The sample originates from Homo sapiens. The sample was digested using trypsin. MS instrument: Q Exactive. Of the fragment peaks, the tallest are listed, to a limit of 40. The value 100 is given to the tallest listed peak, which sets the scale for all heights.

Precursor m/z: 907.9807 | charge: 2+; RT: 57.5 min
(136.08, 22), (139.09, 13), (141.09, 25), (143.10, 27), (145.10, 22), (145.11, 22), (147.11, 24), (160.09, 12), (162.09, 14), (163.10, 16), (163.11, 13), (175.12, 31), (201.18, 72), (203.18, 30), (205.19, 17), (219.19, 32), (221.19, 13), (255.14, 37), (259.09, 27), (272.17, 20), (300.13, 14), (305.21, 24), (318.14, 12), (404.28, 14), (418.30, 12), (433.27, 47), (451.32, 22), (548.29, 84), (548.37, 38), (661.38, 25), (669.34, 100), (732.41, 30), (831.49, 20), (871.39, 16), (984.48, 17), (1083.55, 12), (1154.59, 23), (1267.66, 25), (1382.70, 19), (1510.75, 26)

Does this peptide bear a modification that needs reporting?
Yes, namely an iTRAQ 8-plex tag on the N-terminus.

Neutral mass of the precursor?
1813.947 Da, the result of (m/z minus 1.00728) times 2.

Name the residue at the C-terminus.
Arginine, R.

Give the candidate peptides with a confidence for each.
(+304.21)-QDIAVISDSYFPR (confidence 99%)

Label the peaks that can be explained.
136.08 is imm Y; 175.12 is y1; 255.14 is y2-NH3; 272.17 is y2; 433.27 is b1; 548.29 is b2; 661.38 is b3; 669.34 is y5; 732.41 is b4; 831.49 is b5; 871.39 is y7; 984.48 is y8; 1083.55 is y9; 1154.59 is y10; 1267.66 is y11; 1382.70 is y12

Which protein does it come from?
Laminin subunit gamma-1 (LAMC1, P11047), residues 545 to 557.

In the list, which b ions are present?
b1, b2, b3, b4 and b5.

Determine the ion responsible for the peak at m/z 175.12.
The peak at m/z 175.12 is assigned to y1, which represents the last residue (R), charge 1+.